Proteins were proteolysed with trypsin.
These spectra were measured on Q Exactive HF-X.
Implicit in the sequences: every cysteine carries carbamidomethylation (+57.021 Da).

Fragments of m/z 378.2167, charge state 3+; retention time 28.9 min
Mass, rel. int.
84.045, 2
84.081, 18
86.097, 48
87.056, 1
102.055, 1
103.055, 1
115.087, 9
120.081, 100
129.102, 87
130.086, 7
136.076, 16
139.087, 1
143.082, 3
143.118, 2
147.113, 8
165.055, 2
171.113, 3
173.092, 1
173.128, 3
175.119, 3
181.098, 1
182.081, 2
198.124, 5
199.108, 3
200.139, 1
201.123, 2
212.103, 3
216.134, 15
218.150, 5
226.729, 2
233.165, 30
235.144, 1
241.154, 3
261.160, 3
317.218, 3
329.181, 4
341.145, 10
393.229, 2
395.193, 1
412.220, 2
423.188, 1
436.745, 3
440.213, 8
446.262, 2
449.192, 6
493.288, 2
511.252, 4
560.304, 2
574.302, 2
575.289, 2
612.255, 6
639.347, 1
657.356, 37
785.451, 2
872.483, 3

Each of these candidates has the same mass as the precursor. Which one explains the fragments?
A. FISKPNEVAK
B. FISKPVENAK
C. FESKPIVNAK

A. Compare the matched b and y ions: 13 for A, 11 for B and 4 for C.

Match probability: 0.99
Identified fragments:
| m/z | ion |
|---|---|
| 147.113 | y1 |
| 218.150 | y2 |
| 317.218 | y3 |
| 446.262 | y4 |
| 560.304 | y5 |
| 657.356 | y6 |
| 329.181 | y6^2 |
| 785.451 | y7 |
| 393.229 | y7^2 |
| 872.483 | y8 |
| 436.745 | y8^2 |
| 493.288 | y9^2 |
| 261.160 | b2 |
| 129.102 | y1-H2O |
| 130.086 | y1-NH3 |
| 200.139 | y2-H2O |
| 201.123 | y2-NH3 |
| 639.347 | y6-H2O |
| 233.165 | a2 |
| 143.118 | internal VA-CO |
| 171.113 | internal VA |
| 198.124 | internal SK-H2O |
| 212.103 | internal PN |
| 216.134 | internal SK |
| 341.145 | internal PNE |
| 440.213 | internal PNEV |
| 511.252 | internal PNEVA |
| 84.045 | E-H2O immonium |
| 84.081 | K-NH3 immonium |
| 86.097 | L/I immonium |
| 87.056 | N immonium |
| 102.055 | E immonium |
| 120.081 | F immonium |